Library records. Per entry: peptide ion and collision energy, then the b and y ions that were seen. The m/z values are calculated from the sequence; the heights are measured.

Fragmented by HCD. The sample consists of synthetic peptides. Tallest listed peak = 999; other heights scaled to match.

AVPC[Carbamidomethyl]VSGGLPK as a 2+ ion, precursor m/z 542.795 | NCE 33
147.11|20 y1
171.11|60 b2
244.17|220 y2
409.22|20 y8^2
457.74|999 y9^2
471.29|30 y5
558.32|130 y6
657.39|210 y7
671.32|100 b7
817.42|210 y8
914.48|250 y9

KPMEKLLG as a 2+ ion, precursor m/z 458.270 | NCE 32
189.12|725 y2
226.15|151 b2
302.21|41 y3
357.20|123 b3
364.21|274 b6^2
394.22|807 y7^2
420.75|246 b7^2
430.30|274 y4
486.24|999 b4
559.34|233 y5
614.33|411 b5
690.39|260 y6
727.42|657 b6
787.44|821 y7

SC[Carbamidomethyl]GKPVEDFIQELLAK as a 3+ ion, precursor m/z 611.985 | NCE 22
147.11|70 y1
218.15|160 y2
248.07|220 b2
305.09|10 b3
315.16|10 b6^2
331.23|110 y3
351.21|140 y6^2
379.68|70 b7^2
407.76|250 y7^2
433.19|70 b4
437.19|190 b8^2
444.32|90 y4
481.29|90 y8^2
510.73|559 b9^2
538.80|40 y9^2
567.27|230 b10^2
573.36|270 y5
603.32|20 y10^2
629.31|50 b6
631.30|100 b11^2
695.82|100 b12^2
701.42|999 y6
752.36|90 b13^2
758.35|80 b7
793.94|470 y14^2
808.90|50 b14^2
814.50|300 y7
844.42|30 b15^2
873.38|160 b8
873.96|20 y15^2
961.57|50 y8
1020.45|350 b9
1076.60|50 y9
1133.53|70 b10

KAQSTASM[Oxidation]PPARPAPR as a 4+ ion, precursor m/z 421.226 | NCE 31
175.12|30 y1
200.14|10 b2
272.17|20 y2
287.84|50 y8^3
328.20|30 b3
382.73|160 y7^2
415.23|20 b4
431.26|999 y8^2
440.26|60 y4
504.77|90 y9^2
516.28|200 b5
548.29|170 y10^2
583.81|100 y11^2
587.31|60 b6
674.35|30 b7

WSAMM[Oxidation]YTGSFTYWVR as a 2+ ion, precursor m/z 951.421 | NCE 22
175.12|385 y1
274.19|241 y2
345.16|156 b3
460.27|674 y3
476.20|108 b4
623.23|337 b5
713.83|120 y11^2
724.38|313 y5
779.35|349 y12^2
786.29|337 b6
814.87|541 y13^2
871.45|457 y6
887.34|144 b7
958.48|313 y7
1015.50|915 y8
1116.55|999 y9
1279.61|927 y10
1426.65|289 y11
1557.69|120 y12

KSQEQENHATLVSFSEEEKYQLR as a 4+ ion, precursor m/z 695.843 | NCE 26
491.22|833 b8^2
526.74|666 b9^2
577.27|333 b10^2
579.32|500 y4
646.33|166 y16^3
683.34|333 b12^2
684.34|333 y17^3
708.34|333 y11^2
757.88|500 y12^2
814.42|333 y13^2
844.38|333 b7
864.94|999 y14^2
884.76|833 y22^3
900.46|500 y15^2

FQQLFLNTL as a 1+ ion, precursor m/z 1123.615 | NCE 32
276.13|679 b2
347.19|30 y3
404.19|999 b3
460.28|20 y4
517.28|500 b4
607.34|20 y5
664.35|250 b5
777.43|90 b6
992.52|20 b8

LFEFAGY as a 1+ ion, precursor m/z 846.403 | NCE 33
182.08|170 y1
239.10|300 y2
261.16|999 b2
310.14|150 y3
390.20|759 b3
457.21|120 y4
537.27|90 b4
608.31|40 b5